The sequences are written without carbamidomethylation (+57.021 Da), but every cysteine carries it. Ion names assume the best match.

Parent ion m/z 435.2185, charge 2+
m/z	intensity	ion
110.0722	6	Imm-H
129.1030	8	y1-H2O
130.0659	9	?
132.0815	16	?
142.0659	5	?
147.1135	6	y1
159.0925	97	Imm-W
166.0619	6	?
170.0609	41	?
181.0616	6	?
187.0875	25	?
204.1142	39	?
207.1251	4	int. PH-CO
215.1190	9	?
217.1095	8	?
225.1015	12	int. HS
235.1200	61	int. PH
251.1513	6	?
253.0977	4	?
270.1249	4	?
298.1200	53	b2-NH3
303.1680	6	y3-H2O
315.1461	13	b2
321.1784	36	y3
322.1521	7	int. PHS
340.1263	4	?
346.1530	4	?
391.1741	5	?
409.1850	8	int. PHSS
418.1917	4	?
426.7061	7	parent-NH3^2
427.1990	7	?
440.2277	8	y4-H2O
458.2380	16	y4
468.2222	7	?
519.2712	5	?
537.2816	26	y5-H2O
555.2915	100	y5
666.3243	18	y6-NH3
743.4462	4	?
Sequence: WQPHSSK
Assignment confidence: firm
Precursor error: +3.8 ppm
Explained intensity: 69%

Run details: The biological material was derived from Homo sapiens. Dissociation method: HCD.